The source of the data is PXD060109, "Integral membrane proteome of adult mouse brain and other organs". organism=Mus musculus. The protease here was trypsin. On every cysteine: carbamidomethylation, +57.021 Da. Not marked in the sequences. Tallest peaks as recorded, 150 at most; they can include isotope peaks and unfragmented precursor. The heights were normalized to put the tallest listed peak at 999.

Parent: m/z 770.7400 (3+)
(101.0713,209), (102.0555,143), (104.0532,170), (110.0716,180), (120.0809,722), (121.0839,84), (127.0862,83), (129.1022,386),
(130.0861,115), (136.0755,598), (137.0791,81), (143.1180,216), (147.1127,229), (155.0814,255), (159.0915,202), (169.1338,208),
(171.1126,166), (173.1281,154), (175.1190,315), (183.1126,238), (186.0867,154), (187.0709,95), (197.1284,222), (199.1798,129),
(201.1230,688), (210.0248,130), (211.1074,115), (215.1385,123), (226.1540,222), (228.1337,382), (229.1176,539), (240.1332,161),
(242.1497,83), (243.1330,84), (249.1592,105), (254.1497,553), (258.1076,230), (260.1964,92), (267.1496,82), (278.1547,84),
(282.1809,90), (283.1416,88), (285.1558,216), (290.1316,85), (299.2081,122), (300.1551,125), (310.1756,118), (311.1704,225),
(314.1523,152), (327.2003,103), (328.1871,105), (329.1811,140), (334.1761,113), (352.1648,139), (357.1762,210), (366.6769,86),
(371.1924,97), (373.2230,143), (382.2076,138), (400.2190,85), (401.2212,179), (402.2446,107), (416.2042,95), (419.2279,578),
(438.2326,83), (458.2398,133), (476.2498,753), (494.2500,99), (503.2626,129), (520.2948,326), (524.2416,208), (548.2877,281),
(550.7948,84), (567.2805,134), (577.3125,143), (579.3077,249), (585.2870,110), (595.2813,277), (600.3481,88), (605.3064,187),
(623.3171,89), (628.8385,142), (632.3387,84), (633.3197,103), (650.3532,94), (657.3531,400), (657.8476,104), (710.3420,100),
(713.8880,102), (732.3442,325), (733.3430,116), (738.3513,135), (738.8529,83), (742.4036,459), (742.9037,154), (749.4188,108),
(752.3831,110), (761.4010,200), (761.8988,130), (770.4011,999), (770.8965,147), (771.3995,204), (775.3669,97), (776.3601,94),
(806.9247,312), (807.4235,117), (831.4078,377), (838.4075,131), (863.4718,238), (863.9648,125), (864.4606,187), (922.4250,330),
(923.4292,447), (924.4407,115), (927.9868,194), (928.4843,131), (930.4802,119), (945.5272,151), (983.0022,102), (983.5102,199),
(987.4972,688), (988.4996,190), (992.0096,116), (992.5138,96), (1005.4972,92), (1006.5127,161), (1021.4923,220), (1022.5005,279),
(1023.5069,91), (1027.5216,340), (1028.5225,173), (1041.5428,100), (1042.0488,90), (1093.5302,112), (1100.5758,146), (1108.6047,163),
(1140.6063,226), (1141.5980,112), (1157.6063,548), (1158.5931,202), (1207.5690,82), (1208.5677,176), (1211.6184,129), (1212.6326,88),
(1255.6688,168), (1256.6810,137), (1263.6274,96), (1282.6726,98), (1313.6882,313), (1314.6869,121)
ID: EVVQELEGLGVGIGVVHAGYER [secure, 99%]
PTMs: none; Error: -1.5 ppm; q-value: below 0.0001; Protein match: DnaJ homolog subfamily C member 16 (Dnajc16, Q80TN4); Protein positions: 181-202; Observed mass: 2309.198 Da
Explained peaks:
m/z 101.0713: imm Q
m/z 102.0555: a1
m/z 110.0716: imm H
m/z 136.0755: imm Y
m/z 137.0791: imm Y isotope
m/z 175.1190: y1
m/z 201.1230: a2
m/z 211.1074: b2-H2O
m/z 228.1337: GLG internal
m/z 229.1176: b2
m/z 300.1551: LEG internal
m/z 310.1756: b3-H2O
m/z 327.2003: VVQ internal
m/z 328.1871: b3
m/z 357.1762: VQE internal
m/z 366.6769: y6²⁺
m/z 371.1924: QEL internal
m/z 416.2042: y7²⁺
m/z 438.2326: b4-H2O
m/z 494.2500: y9²⁺
m/z 524.2416: y4
m/z 550.7948: y10²⁺
m/z 567.2805: b5-H2O
m/z 579.3077: y11²⁺
m/z 585.2870: b5
m/z 595.2813: y5
m/z 628.8385: y12²⁺
m/z 657.3531: y13²⁺
m/z 713.8880: y14²⁺
m/z 732.3442: y6
m/z 733.3430: y6 isotope
m/z 742.4036: y15²⁺
m/z 742.9037: y15²⁺ isotope
m/z 806.9247: y16²⁺
m/z 807.4235: y16²⁺ isotope
m/z 831.4078: y7
m/z 863.4718: y17²⁺
m/z 927.9868: y18²⁺
m/z 928.4843: y18²⁺ isotope
m/z 930.4802: y8
m/z 983.0022: y19-H2O²⁺
m/z 983.5102: y19-NH3²⁺
m/z 987.4972: y9
m/z 988.4996: y9 isotope
m/z 992.0096: y19²⁺
m/z 992.5138: y19²⁺ isotope
m/z 1041.5428: y20²⁺
m/z 1042.0488: y20²⁺ isotope
m/z 1100.5758: y10
m/z 1157.6063: y11
m/z 1313.6882: y13
m/z 1314.6869: y13 isotope